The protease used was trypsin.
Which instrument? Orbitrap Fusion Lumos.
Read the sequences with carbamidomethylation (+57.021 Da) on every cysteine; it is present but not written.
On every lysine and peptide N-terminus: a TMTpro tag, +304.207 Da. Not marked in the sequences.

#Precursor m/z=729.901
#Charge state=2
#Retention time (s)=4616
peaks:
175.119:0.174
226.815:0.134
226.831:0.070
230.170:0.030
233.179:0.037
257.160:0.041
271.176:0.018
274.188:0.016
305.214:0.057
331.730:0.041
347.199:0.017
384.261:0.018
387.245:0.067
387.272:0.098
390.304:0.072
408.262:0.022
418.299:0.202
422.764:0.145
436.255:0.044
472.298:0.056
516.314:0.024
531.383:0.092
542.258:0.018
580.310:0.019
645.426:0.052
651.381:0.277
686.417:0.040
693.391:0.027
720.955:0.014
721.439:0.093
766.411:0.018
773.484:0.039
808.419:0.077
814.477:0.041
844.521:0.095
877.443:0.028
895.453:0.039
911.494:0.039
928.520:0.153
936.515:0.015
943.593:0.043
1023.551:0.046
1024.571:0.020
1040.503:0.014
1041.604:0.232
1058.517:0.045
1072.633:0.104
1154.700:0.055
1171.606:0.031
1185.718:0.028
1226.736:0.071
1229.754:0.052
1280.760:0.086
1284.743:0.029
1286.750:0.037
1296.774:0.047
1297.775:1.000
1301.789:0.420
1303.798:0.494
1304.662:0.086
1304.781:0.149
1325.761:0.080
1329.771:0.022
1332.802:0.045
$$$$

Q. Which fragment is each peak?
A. 175.119 y_1 +R, 651.381 y_5, 766.411 y_6 +D, 936.515 y_8 +GI, 1023.551 y_9 +S, 436.255 b_1 +M, 580.310 b_3 +SG, 693.391 b_4 +I, 808.419 b_5 +D, 895.453 b_6 +S, 1058.517 b_7 +Y, 1171.606 b_8 +L, 271.176 y_2-NH3, 384.261 y_3-NH3, 877.443 b_6-H2O, 1040.503 b_7-H2O, 408.262 a_1, 305.214 whole tag

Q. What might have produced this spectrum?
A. MSGIDSYLLR
Confidence: 0.99
Other candidates: nothing close
Probably mixed in: LINQAVEIVR/2 at m/z 729.95, with 274.188 y_2, 387.272 y_3, 516.314 y_4, 531.383 b_2, 645.426 b_3, 686.417 y_6, 773.484 b_4, 814.477 y_7, 844.521 b_5, 928.520 y_8, 943.593 b_6, 1041.604 y_9, 1072.633 b_7, 1185.718 b_8